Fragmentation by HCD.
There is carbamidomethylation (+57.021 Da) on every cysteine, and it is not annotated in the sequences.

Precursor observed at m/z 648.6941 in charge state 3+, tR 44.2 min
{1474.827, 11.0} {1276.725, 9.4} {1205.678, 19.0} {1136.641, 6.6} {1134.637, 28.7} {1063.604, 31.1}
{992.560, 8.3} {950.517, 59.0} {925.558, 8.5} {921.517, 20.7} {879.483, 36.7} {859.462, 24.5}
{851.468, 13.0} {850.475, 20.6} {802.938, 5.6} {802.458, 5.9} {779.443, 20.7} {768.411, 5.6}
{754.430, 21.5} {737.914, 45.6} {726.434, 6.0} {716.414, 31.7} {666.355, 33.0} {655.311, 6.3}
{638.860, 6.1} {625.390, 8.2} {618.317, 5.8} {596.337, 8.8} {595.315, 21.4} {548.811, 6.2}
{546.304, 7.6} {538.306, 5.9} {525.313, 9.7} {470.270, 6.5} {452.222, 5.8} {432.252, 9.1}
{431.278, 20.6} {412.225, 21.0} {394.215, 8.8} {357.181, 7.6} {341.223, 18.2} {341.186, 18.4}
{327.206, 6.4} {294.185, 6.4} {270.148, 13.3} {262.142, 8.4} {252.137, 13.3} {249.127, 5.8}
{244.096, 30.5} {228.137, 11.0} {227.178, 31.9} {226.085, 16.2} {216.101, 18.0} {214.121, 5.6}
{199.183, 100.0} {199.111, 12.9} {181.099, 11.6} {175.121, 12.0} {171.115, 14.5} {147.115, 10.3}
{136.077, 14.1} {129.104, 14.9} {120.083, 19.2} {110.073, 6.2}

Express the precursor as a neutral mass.
Computed: 1943.060 Da. Method: (m/z − 1.00728) × 3.

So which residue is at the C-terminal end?
G, that is, glycine.

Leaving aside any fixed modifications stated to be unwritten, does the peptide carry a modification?
Modifications to report: none.

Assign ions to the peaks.
* 136.077 = Y immonium
* 199.183 = a2
* 227.178 = b2
* 341.223 = b3
* 470.270 = b4
* 638.860 = y13++
* 737.914 = y15++
* 859.462 = y17++
* 879.483 = y8
* 950.517 = y9
* 1063.604 = y10
* 1134.637 = y11
* 1205.678 = y12
* 1276.725 = y13
* 1474.827 = y15

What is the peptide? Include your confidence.
IINEPTAAAIAYGLDKKVG [90%]

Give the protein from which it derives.
Heat shock cognate 71 kDa protein (HSPA8, P11142), residues 172 to 190.

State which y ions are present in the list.
y8, y9, y10, y11, y12, y13, y15 and y17.